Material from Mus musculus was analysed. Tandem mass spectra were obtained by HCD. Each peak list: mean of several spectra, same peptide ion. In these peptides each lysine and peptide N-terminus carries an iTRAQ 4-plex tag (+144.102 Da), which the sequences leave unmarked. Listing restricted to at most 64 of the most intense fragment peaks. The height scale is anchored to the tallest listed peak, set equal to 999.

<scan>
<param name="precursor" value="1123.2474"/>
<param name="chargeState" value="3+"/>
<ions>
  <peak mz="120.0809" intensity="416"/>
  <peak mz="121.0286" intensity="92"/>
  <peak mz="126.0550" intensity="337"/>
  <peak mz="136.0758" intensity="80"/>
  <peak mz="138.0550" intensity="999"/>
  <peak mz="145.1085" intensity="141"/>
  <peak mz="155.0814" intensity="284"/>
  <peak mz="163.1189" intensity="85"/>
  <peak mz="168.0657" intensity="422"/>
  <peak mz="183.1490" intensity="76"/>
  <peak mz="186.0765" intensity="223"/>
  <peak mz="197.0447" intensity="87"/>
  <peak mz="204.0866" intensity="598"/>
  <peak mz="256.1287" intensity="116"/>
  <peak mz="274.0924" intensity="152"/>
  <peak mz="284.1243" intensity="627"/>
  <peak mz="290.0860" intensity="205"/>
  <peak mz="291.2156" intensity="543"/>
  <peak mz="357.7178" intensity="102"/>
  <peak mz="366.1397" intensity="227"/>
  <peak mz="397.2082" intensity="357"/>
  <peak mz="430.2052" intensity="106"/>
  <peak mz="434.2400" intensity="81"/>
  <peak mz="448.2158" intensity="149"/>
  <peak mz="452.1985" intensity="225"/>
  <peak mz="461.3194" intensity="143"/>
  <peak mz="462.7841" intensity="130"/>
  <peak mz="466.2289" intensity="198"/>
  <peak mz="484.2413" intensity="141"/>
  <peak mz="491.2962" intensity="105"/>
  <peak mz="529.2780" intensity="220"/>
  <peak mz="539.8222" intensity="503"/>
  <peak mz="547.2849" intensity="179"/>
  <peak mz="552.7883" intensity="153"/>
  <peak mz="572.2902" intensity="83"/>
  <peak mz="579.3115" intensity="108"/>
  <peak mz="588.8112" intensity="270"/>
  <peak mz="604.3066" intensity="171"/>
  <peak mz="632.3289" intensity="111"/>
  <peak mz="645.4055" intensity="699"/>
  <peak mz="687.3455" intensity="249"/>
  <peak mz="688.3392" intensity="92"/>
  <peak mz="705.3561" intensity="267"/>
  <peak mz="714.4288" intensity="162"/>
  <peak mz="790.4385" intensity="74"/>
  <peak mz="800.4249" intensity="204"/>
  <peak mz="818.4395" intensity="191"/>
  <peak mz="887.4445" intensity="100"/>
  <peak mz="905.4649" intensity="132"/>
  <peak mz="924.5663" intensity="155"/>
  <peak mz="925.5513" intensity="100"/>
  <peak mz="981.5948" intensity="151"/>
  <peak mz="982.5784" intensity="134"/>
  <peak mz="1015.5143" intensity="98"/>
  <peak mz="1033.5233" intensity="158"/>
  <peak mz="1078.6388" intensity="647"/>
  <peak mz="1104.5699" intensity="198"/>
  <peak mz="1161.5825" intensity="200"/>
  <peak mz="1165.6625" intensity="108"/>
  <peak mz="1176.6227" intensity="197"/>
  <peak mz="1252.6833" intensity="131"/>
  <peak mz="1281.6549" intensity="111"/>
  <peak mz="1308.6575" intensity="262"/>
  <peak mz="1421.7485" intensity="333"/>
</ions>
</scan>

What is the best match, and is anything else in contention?
DTSVGTLSQAGFLPGELSLSSPGPLS[Phospho]PSGIK - 99%

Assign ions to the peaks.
{"291.22": "y1+", "461.32": "y3+", "645.41": "y5+", "1176.62": "y10+", "588.81": "y10++", "632.33": "y11++", "448.22": "b3+", "547.28": "b4+", "604.31": "b5+", "705.36": "b6+", "818.44": "b7+", "905.46": "b8+", "1033.52": "b9+", "1104.57": "b10+", "1161.58": "b11+", "1308.66": "b12+", "1421.75": "b13+", "714.43": "y6-H3PO4+", "357.72": "y6-H3PO4++", "924.57": "y8-H3PO4+", "462.78": "y8-H3PO4++", "981.59": "y9-H3PO4+", "491.30": "y9-H3PO4++", "1078.64": "y10-H3PO4+", "539.82": "y10-H3PO4++", "1165.66": "y11-H3PO4+", "430.21": "b3-H2O+", "529.28": "b4-H2O+", "687.35": "b6-H2O+", "800.42": "b7-H2O+", "1015.51": "b9-H2O+", "790.44": "a7+", "155.08": "internal PG", "284.12": "internal PGE", "397.21": "internal LPGE", "484.24": "internal PGELS", "120.08": "Imm-F", "145.11": "cleaved tag", "688.34": "b6-H2O+ isotope"}

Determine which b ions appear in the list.
b3, b4, b5, b6, b7, b8, b9, b10, b11, b12 and b13.

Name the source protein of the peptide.
Transcription factor E2-alpha (Tcf3, P15806), residues 115 to 145.

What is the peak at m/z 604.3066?
Ion: b5+. m/z: 604.3066. Corresponds to the first 5 residues (DTSVG), charge 1+.